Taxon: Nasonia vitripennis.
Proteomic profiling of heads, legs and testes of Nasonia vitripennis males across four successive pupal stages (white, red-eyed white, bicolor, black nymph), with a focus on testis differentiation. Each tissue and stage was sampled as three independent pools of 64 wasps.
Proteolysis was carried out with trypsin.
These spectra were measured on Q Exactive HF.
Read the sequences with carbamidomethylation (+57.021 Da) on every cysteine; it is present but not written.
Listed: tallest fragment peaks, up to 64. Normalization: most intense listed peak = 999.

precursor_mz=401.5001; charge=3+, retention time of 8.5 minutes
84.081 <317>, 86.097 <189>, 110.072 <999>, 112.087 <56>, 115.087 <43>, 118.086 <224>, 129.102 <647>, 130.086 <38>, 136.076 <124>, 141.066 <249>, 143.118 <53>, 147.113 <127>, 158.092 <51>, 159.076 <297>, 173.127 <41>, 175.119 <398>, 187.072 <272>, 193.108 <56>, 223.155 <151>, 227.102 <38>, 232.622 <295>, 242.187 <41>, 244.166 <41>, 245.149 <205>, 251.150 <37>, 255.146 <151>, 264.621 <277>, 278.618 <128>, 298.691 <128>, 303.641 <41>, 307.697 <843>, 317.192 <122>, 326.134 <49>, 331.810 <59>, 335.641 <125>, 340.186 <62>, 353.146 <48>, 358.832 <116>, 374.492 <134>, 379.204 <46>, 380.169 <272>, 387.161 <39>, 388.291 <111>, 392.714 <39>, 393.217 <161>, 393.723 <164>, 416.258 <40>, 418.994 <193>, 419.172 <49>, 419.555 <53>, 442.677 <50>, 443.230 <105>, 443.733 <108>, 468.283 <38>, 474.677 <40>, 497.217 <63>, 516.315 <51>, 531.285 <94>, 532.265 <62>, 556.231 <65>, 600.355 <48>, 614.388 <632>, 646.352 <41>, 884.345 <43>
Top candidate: M[+15.9949]RDHNM[+15.9949]MHV [0.65]; else M[+15.9949]RDHNMM[+15.9949]HV [0.35]
Protein: Uncharacterized protein (A0A7M7TCF4)
Fragment matches (first sequence):
  110.07 imm H
  112.09 imm R-NH3
  118.09 y1
  255.15 y2
  278.62 b4^2
  335.64 b5^2
  380.17 precursor-CH4SO^3
  419.17 b3
  474.68 b7^2
  556.23 b4